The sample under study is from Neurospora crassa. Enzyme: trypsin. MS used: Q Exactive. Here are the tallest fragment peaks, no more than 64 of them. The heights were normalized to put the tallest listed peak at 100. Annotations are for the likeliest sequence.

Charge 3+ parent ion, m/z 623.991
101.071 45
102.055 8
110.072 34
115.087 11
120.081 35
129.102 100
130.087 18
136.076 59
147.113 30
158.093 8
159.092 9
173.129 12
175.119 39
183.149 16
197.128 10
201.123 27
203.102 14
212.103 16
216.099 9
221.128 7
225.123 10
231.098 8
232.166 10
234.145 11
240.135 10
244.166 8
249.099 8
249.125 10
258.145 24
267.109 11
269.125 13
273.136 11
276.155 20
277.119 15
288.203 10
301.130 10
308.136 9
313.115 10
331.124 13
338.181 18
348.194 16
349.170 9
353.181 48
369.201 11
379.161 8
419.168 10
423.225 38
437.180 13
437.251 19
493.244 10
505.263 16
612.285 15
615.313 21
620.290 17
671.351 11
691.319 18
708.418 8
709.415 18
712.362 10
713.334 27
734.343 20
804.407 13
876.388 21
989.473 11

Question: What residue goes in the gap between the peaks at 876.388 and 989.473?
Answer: Subtraction gives 113.085, which matches the residue mass of leucine or isoleucine (L/I) (113.084).

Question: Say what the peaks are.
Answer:
immonium E: 102.055
immonium H: 110.072
immonium Y: 136.076
y1-NH3: 158.093
y1: 175.119
y3: 369.201
int(YTN): 379.161
y5: 612.285
b5: 671.351
y6: 713.334
y7: 876.388
y8: 989.473

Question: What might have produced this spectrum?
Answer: LKEHYPILYTNEHGR
Match probability: 0.99

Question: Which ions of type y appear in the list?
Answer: y1, y3, y5, y6, y7 and y8.

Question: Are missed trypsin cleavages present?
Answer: 1, after K2.

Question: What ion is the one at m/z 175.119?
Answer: m/z 175.119 is labelled y1, which refers to the last residue (R), charge 1+.